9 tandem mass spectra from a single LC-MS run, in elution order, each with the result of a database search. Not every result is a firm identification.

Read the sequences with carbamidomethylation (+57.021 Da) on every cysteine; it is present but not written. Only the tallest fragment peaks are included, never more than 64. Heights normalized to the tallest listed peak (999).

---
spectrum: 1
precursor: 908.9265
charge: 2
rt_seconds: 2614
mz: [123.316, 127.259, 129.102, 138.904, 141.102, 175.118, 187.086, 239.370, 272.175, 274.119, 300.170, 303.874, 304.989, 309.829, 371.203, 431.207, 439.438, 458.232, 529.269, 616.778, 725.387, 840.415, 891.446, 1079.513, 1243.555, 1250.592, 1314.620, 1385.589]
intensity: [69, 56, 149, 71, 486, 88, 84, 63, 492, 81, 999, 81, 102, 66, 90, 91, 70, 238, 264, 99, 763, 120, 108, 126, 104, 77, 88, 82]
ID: LWMAAM[Oxidation]QQDPVASSHK picked at isotope +1 0.99
Peak labels:
mz,ion
300.170,b2+
725.387,y7+
272.175,a2+
529.269,y5+
458.232,y4+
129.102,y1-H2O+
1079.513,y10-NH3+
840.415,y8+
1243.555,y11+
431.207,b3+
371.203,y3+
1314.620,y12+
274.119,internal-MAA

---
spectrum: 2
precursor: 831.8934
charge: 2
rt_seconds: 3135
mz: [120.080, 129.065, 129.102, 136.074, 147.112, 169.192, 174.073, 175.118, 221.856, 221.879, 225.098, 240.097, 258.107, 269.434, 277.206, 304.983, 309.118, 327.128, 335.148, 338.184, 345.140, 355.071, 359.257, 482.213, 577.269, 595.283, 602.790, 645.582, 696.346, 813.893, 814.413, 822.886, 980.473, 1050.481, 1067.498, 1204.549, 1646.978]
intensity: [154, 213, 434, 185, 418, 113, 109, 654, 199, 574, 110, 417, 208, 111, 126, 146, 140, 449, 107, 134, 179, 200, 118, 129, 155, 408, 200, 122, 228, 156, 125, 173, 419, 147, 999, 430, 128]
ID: EQSLHSFHTLFCR picked at isotope +1 0.99
Peak labels:
mz,ion
1067.498,b9+
175.118,y1+
327.128,b3-H2O+
1204.549,y9+
980.473,y7+
240.097,b2-H2O+
595.283,b5+
696.346,y5+
258.107,b2+
602.790,y9++
345.140,b3+
822.886,p-NH3++
577.269,b5-H2O+
120.080,imm. F
1050.481,b9-NH3+
338.184,internal-SLH
482.213,y3+
225.098,internal-HS
335.148,y2+

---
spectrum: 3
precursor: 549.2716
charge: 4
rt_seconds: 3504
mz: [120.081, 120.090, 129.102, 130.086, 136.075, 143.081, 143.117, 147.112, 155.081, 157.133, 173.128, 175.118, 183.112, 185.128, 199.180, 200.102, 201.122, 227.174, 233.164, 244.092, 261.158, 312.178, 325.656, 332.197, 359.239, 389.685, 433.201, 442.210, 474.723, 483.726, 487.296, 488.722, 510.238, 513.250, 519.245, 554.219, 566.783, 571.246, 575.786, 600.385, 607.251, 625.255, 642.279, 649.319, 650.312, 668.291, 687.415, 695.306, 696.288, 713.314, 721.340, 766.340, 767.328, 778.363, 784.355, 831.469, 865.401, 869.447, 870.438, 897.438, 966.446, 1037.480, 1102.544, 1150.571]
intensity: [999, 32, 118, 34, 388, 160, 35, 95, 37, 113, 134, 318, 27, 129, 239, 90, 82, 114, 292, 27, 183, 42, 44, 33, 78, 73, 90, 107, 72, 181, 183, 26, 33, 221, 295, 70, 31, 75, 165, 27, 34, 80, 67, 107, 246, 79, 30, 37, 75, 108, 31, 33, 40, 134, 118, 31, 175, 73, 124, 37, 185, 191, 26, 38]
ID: AAGAGNEAAALFLATSGAHANH[Oxidation]R 0.60
Peak labels:
mz,ion
120.081,imm. F
175.118,y1+
519.245,y10++
233.164,internal-LF-CO
650.312,y5+
513.250,y4+
1037.480,y10+
966.446,y9+
261.158,internal-LF
483.726,y9++
865.401,y8+
575.786,y11++
143.081,b2+
778.363,y7+
185.128,internal-AL
784.355,b10+
157.133,internal-AL-CO
713.314,b9+
442.210,b6+
649.319,y12++
433.201,y8++
200.102,b3+
625.255,b8-NH3+
696.288,b9-NH3+
571.246,b7+
869.447,a11+
389.685,y7++
474.723,y9-H2O++
554.219,b7-NH3+
642.279,b8+
325.656,y5++
767.328,b10-NH3+
1150.571,y11+
897.438,b11+
695.306,b9-H2O+
332.197,internal-ALF
510.238,y10-H2O++
766.340,b10-H2O+
566.783,y11-H2O++
721.340,y6+
244.092,internal-NE

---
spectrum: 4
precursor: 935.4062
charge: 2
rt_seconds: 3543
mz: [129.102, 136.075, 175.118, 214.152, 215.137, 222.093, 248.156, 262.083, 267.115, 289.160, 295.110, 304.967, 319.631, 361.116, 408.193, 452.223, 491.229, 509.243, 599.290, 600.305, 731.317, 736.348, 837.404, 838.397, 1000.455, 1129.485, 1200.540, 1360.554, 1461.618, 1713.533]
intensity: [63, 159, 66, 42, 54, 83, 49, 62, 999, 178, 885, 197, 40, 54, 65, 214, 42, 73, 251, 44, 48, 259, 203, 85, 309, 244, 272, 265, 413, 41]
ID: MYITCAEYTHFYGGR picked at isotope +1 0.99
Peak labels:
mz,ion
267.115,a2+
295.110,b2+
1461.618,y12+
1000.455,y8+
1200.540,y10+
1360.554,y11+
736.348,y6+
599.290,y5+
1129.485,y9+
452.223,y4+
837.404,y7+
289.160,y3+
136.075,imm. Y
509.243,b4+
175.118,y1+
408.193,b3+
262.083,internal-TC
215.137,internal-IT
361.116,internal-CAE
731.317,y12++
491.229,b4-H2O+

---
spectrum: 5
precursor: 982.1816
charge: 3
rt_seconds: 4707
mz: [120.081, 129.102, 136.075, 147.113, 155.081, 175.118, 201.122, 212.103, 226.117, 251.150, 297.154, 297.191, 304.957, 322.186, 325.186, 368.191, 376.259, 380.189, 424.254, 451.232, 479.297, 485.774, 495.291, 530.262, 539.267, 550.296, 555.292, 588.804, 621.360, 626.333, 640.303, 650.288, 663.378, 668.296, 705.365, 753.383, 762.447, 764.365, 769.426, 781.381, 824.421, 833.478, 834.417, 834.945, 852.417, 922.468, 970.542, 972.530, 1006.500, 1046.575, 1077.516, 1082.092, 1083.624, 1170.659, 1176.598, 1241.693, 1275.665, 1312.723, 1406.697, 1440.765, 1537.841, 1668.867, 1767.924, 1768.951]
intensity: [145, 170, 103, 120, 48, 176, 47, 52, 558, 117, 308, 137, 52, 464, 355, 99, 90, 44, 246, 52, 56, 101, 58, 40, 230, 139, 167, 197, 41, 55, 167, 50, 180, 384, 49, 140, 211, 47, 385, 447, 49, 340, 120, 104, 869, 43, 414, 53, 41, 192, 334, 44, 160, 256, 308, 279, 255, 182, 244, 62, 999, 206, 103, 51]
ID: TSVDQHLAPGAVVMPQAASLHAVIVEFR picked at isotope +1 0.98
Peak labels:
mz,ion
1537.841,y14+
852.417,b8+
226.117,y3++
322.186,y2+
781.381,b7+
970.542,y8+
769.426,y14++
668.296,b6+
325.186,internal-PGAV
833.478,y7+
297.154,internal-PQA
1176.598,b12+
1241.693,y11+
1170.659,y10+
1275.665,b13+
424.254,internal-PGAVV
1406.697,b14+
539.267,b11++
762.447,y6+
1668.867,y15+
588.804,b12++
1046.575,y20++
1312.723,y12+
663.378,y5+
175.118,y1+
555.292,internal-PGAVVM
640.303,a6+
1083.624,y9+
120.081,imm. F
753.383,a7+
550.296,y4+
251.150,internal-HL
834.945,y15++
485.774,y8++
368.191,internal-PQAA
451.232,y3+
650.288,b6-H2O+
824.421,a8+
155.081,internal-PG
201.122,internal-SL
1082.092,y21++
1006.500,b10+
530.262,b11-H2O++

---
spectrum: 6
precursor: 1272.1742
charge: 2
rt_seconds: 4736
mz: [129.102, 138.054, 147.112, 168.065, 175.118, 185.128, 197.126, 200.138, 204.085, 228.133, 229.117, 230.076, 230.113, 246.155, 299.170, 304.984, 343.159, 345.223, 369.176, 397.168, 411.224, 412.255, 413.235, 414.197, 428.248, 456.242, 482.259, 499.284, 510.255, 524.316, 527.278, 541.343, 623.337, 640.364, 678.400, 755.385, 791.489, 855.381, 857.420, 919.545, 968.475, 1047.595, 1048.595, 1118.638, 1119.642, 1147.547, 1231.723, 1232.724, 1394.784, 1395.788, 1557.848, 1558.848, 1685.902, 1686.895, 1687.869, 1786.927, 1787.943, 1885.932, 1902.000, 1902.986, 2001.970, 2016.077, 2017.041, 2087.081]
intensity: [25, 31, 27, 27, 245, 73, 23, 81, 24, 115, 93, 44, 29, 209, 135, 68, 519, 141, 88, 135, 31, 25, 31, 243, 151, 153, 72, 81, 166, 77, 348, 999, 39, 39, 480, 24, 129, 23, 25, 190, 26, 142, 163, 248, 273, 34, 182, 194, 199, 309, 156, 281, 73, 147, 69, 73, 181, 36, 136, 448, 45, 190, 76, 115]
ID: LDNLAIDTQYYLAQQIHPVVAR picked at isotope +2 0.75 / LDNLAIDTQ[Deamidated]YYLAQQIHPVVAR picked at isotope +1 0.25
Peak labels for the first candidate:
mz,ion
541.343,y5+
343.159,b3+
678.400,y6+
527.278,b5+
1395.788,y12+ 13C
1558.848,y13+ 13C
1119.642,y10+ 13C
1118.638,y10+
175.118,y1+
414.197,internal-DNLA
246.155,y2+
1394.784,y12+
1232.724,y11+ 13C
919.545,y8+
1231.723,y11+
510.255,b5-NH3+
1048.595,y9+ 13C
1557.848,y13+
456.242,b4+
428.248,a4+
1686.895,y14+ 13C
1047.595,y9+
345.223,y3+
299.170,internal-NLA
791.489,y7+
228.133,internal-NL
229.117,b2+
499.284,a5+
200.138,internal-NL-CO
524.316,y5-NH3+
185.128,internal-LA
1685.902,y14+
230.076,internal-DN
640.364,b6+
623.337,b6-NH3+
1147.547,b10+
413.235,internal-LAID
230.113,internal-TQ
412.255,internal-NLAI
755.385,b7+
197.126,internal-PV

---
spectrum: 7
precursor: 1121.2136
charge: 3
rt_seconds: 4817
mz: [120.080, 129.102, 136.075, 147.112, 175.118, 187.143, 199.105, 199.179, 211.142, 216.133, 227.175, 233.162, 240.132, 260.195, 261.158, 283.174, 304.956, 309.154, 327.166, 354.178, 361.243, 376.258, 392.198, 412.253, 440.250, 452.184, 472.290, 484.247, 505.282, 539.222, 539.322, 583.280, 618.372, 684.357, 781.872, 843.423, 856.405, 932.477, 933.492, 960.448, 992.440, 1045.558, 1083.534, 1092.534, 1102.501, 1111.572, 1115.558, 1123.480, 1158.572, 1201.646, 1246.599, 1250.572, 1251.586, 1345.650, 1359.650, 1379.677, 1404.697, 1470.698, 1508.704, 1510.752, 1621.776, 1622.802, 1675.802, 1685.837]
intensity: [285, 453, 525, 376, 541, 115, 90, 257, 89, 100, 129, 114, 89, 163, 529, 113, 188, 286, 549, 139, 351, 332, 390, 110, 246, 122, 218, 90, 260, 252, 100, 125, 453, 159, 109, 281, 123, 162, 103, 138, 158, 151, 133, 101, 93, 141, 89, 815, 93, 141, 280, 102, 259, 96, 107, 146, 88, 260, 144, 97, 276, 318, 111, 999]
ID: GQSHEPENLMPTQIIPGTALYNIGDMVHAAR picked at isotope +1 0.90
Peak labels:
mz,ion
1685.837,y16+
1123.480,b10+
327.166,internal-PTQ
175.118,y1+
136.075,imm. Y
309.154,internal-PTQ-H2O
843.423,y16++
1246.599,y11+
539.222,b5+
440.250,internal-PTQI
684.357,y6+
992.440,b9+
1083.534,y10+
856.405,y8+
1675.802,b15+
781.872,b14++

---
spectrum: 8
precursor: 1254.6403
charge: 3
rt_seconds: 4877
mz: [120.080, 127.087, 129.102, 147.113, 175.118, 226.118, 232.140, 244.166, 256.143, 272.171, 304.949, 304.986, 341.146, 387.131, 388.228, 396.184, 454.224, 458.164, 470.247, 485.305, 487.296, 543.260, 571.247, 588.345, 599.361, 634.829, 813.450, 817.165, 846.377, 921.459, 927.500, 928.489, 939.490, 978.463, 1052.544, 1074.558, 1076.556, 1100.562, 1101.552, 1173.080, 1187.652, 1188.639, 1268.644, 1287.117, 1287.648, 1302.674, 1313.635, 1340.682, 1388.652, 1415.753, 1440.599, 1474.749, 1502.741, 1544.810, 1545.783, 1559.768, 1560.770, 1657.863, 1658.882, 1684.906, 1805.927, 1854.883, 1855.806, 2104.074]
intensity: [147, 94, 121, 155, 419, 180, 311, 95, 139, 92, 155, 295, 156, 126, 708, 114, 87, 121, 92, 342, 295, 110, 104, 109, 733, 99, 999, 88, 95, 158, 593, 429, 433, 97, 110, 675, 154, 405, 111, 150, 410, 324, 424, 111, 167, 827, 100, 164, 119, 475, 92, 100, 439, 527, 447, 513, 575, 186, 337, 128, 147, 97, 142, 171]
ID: RLNSKPQDLTDAYGPPSNFLEIDIFNPQTVGVGR picked at isotope +3 0.90 / RLNSKPQDLTDAYGPPSN[Deamidated]FLEIDIFNPQTVGVGR picked at isotope +2 0.05
Peak labels for the first candidate:
mz,ion
813.450,y8+
1302.674,y12+
599.361,b5+
388.228,y4+
1074.558,y10+
927.500,y9+
1560.770,b14+ 13C
1544.810,y14+
1559.768,b14+
1415.753,y13+
1502.741,b13+
939.490,b8+
1268.644,b11+
175.118,y1+
1187.652,y11+
1100.562,y20++
232.140,y2+
487.296,y5+
1657.863,y15+
226.118,internal-PQ
341.146,internal-PQD
120.080,imm. F
396.184,internal-PPSN
588.345,y6+
1474.749,a13+
634.829,b11++
127.087,b2-NH3++
470.247,b8++
454.224,internal-PQDL

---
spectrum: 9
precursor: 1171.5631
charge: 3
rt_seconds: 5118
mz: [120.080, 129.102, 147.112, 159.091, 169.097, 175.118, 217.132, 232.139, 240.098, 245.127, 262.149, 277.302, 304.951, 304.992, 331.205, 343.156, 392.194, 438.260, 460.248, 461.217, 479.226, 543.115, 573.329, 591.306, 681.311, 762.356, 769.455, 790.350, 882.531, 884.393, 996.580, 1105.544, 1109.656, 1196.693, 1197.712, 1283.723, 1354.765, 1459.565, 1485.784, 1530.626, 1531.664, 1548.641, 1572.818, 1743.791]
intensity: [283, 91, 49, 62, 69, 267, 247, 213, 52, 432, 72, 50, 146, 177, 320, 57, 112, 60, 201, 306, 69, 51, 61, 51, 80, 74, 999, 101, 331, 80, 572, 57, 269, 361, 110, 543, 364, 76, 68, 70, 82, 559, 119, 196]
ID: ASTVMYHPEGESSTAPFFSMASSLNLPVLEVGR picked at isotope +1 0.99
Peak labels:
mz,ion
769.455,y7+
996.580,y9+
1548.641,b15+
1283.723,y12+
245.127,internal-PF
1354.765,y13+
1196.693,y11+
882.531,y8+
331.205,y3+
120.080,imm. F
1109.656,y10+
175.118,y1+
217.132,internal-PF-CO
232.139,y2+
460.248,y4+
1572.818,y15+
392.194,internal-PFF
790.350,b7+
762.356,a7+
1530.626,b15-H2O+
169.097,internal-AP
479.226,internal-PFFS
1485.784,y14+
573.329,y5+

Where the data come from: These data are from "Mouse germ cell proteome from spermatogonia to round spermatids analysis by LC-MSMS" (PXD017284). Taxon: Mus musculus. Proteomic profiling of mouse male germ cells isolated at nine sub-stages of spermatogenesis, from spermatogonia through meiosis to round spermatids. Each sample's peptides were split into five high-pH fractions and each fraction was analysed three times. Sample conditions: material: male germ cells; fraction: fraction 4. Peptides were produced with trypsin as the protease. The peptide ions were fragmented by HCD; the mass spectrometer was Q Exactive HF.